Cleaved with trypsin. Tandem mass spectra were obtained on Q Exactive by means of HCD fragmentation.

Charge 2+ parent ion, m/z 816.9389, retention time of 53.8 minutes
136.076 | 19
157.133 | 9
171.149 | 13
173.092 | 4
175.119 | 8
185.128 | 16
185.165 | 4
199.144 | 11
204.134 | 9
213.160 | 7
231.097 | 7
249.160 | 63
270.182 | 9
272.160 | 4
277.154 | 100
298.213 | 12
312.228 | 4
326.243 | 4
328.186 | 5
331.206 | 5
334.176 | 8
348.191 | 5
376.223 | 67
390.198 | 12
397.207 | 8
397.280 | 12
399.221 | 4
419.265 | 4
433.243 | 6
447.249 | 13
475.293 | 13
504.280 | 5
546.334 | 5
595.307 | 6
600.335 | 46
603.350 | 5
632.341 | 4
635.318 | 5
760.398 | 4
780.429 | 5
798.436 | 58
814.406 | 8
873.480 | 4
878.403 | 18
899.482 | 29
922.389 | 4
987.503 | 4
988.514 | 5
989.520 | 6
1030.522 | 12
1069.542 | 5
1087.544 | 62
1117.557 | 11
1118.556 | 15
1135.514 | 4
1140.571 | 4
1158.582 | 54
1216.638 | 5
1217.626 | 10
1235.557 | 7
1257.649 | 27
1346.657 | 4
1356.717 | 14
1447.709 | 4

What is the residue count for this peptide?
A total of 16 residues.

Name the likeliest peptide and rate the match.
- YIVVAGMTPTPLGEGK (very strong, 99%)

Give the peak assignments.
y2 at 204.134, y4 at 390.198, y6 at 600.335, y8 at 798.436, y9 at 899.482, y10 at 1030.522, y11 at 1087.544, y12 at 1158.582, y13 at 1257.649, y14 at 1356.717, b2 at 277.154, b3 at 376.223, b4 at 475.293, b5 at 546.334, b6 at 603.350, y8-H2O at 780.429, y11-H2O at 1069.542, y12-H2O at 1140.571, a2 at 249.160, internal VV-CO at 171.149, internal IV-CO at 185.165, internal VV at 199.144, internal IV at 213.160, internal VVA at 270.182, internal IVV at 312.228, internal TPTP at 397.207, internal PTPLGE at 595.307, immonium Y at 136.076

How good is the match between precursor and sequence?
Calculation gives m/z 816.9369, hence an error of +2.4 ppm.

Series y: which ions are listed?
y2, y4, y6, y8, y9, y10, y11, y12, y13 and y14.

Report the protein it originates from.
C-1-tetrahydrofolate synthase, cytoplasmic (PSYICH_LOCUS15104, A0A9P0GLG2), residues 401 to 416.